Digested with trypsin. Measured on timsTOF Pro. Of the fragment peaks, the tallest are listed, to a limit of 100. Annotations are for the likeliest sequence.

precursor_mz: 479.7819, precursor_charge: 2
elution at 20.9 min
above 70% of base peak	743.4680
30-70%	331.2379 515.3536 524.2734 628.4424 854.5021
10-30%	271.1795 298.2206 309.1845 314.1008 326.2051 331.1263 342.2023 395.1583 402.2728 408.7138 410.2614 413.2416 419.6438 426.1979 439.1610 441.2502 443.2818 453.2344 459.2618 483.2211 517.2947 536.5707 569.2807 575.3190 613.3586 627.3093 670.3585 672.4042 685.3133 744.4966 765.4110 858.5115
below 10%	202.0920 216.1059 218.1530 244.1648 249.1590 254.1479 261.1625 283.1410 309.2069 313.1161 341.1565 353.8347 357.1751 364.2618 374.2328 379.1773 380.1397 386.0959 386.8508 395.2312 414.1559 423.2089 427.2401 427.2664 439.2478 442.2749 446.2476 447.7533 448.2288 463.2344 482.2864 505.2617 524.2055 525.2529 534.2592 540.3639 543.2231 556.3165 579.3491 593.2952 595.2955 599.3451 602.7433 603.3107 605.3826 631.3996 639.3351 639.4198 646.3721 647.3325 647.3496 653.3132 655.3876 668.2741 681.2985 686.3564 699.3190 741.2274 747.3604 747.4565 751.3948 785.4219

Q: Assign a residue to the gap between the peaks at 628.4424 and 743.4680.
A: gap=115.0256; residue=aspartate (D); residue mass=115.0269

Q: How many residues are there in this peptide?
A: 9 residues.

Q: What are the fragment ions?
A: 218.1530 -> y2 +AK | 331.2379 -> y3 +L | 402.2728 -> y4 +A | 515.3536 -> y5 +L | 628.4424 -> y6 +L | 743.4680 -> y7 +D | 331.1263 -> b3 +SQD | 854.5021 -> y8-NH3 | 427.2664 -> y8-H2O^2+ | 313.1161 -> b3-H2O | 314.1008 -> b3-NH3 | 426.1979 -> b4-H2O | 342.2023 -> internal DLL | 413.2416 -> internal DLLA

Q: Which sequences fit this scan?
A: SQDLLALAK (near certain)

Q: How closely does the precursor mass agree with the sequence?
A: The error is -0.3 ppm relative to the theoretical m/z of 479.7820.